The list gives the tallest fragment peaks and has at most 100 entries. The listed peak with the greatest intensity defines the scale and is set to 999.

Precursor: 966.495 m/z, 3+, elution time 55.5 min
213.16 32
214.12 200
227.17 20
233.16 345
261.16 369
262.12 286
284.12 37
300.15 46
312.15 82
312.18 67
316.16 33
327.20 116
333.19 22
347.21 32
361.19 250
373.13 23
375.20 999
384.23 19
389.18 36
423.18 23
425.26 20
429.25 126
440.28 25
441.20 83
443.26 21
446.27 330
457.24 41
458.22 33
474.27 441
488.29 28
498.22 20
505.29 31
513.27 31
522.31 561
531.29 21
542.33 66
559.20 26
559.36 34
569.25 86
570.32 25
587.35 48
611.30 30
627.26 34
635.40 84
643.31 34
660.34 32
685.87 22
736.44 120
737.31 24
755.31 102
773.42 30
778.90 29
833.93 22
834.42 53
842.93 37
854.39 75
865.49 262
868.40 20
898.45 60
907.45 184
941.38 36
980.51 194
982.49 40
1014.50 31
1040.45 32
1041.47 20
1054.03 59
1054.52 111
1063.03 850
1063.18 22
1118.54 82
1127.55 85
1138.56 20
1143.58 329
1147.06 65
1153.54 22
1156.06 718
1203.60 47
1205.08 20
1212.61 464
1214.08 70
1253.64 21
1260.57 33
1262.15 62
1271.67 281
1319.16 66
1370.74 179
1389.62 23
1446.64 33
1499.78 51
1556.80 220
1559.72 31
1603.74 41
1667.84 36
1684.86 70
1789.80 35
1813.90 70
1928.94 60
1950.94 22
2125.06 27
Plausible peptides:
* IFNVIGEPVDEQGEVKYDETLPIHR - confident, 99%
Modified residues: none
Formula: C130H201N33O42
Cleavages seen: 22 of 24
Protein match: ATP synthase subunit beta, chloroplastic (atpB, A0T0D2)
Protein positions: 94-118
Species: Phaeodactylum tricornutum
Neutral mass: 2896.463 Da
Explained peaks:
312.18  y2
425.26  y3
522.31  y4
635.40  y5
736.44  y6
865.49  y7
980.51  y8
1143.58  y9
1271.67  y10
1370.74  y11
685.87  y11²⁺
1499.78  y12
1556.80  y13
778.90  y13²⁺
1684.86  y14
842.93  y14²⁺
1813.90  y15
907.45  y15²⁺
1928.94  y16
1014.50  y17²⁺
2125.06  y18
1063.03  y18²⁺
1127.55  y19²⁺
1156.06  y20²⁺
1212.61  y21²⁺
1262.15  y22²⁺
1319.16  y23²⁺
261.16  b2
375.20  b3
474.27  b4
587.35  b5
773.42  b7
505.29  y4-NH3
1667.84  y14-NH3
833.93  y14-H2O²⁺
834.42  y14-NH3²⁺
898.45  y15-H2O²⁺
1054.03  y18-H2O²⁺
1054.52  y18-NH3²⁺
1118.54  y19-H2O²⁺
1147.06  y20-H2O²⁺
1203.60  y21-H2O²⁺
457.24  b4-NH3
570.32  b5-NH3
233.16  a2
347.21  a3
446.27  a4
559.36  a5
213.16  internal VI
214.12  internal NV
262.12  internal FN
284.12  internal GEP
300.15  internal IGE
312.15  internal PVD
327.20  internal NVI
361.19  internal FNV
373.13  internal DEQ
384.23  internal NVIG
441.20  internal EPVD
569.25  internal PVDEQ

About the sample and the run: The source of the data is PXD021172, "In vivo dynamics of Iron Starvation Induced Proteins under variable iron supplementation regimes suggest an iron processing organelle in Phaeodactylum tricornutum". The analysed material came from Phaeodactylum tricornutum. Digest: trypsin. Spectra from Q Exactive Plus.